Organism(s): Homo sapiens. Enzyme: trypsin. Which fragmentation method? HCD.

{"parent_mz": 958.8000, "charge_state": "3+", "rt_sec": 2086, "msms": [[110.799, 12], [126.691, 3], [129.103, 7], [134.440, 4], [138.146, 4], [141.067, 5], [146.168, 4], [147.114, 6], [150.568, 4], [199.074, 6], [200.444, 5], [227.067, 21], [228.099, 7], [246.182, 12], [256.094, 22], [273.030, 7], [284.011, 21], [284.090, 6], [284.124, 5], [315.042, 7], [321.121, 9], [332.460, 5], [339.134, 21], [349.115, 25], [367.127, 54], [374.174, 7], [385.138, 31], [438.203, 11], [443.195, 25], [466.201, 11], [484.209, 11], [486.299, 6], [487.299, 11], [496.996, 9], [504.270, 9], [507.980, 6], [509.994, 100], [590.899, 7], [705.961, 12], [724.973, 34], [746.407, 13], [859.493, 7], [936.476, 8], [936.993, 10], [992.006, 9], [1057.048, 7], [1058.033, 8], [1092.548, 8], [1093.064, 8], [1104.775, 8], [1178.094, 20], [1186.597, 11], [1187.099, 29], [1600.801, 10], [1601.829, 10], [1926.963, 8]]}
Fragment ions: 129.103 y1-H2O, 147.114 y1, 227.067 b2-H2O, 246.182 y2, 284.090 b3-H2O, 284.124 int. PGE, 385.138 b4-H2O, 484.209 b5-H2O, 504.270 y4, 746.407 y6, 859.493 y7, 936.476 y18++
Peptide call: EDGTVSTANQNGVSSN[Deamidated]GPGEILNKEEVK (prob. 50%); EDGTVSTANQN[Deamidated]GVSSNGPGEILNKEEVK (prob. 35%)
Localization is not certain.
Protein: Mesoderm induction early response protein 1 (MIER1, Q8N108) | Observed mass: 2873.378 Da